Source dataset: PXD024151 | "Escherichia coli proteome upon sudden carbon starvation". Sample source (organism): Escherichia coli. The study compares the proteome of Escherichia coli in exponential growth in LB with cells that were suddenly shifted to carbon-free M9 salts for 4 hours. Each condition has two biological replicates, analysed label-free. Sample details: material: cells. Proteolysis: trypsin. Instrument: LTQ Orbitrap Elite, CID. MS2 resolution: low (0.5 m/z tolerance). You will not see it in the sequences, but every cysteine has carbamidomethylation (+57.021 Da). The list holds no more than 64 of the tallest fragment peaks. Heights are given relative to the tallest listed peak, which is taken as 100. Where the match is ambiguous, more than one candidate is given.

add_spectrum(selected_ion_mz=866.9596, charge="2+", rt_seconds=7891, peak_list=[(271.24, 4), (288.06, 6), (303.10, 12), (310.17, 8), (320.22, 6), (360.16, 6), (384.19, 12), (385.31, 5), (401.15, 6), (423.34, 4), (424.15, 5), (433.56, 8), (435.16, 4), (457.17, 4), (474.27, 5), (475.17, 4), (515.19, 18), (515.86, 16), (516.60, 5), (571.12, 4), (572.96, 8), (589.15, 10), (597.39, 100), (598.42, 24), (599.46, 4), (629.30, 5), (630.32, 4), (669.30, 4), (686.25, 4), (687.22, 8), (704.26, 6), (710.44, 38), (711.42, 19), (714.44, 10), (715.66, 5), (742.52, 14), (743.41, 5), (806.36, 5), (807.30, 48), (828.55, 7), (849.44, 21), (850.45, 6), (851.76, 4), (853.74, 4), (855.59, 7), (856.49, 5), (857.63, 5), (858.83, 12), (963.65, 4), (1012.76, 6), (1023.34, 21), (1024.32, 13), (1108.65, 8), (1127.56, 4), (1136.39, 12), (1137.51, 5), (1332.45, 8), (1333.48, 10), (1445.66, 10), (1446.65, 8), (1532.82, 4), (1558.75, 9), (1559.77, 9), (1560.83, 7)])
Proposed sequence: [Gln->pyro-Glu]-QTFNDDYRIPVLIR
Match confidence: secure, 99%
PTMs: cyclisation to pyroglutamate on the N-terminus | Chemical formula: C79H121N21O23 | Taxon: Escherichia coli | Stretches of unproven order: Q1-F3, Y7-R8, P10-V11
Fragment matches:
597.39 → y5
710.44 → y6
598.42 → y5 iso1
1023.34 → b8
711.42 → y6 iso1
515.19 → y8++
1024.32 → b8 iso1
384.19 → y3-NH3
1136.39 → b9
589.15 → b5
714.44 → b12-H2O++
1445.66 → b12
1558.75 → b13
1559.77 → b13 iso1
1332.45 → b11
572.96 → y9++
687.22 → b6-NH3
1446.65 → b12 iso1
704.26 → b6
288.06 → y2
401.15 → y3
360.16 → b3
1137.51 → b9 iso1
474.27 → b4
457.17 → b4-NH3
1127.56 → y9-NH3
686.25 → b6-H2O
571.12 → b5-H2O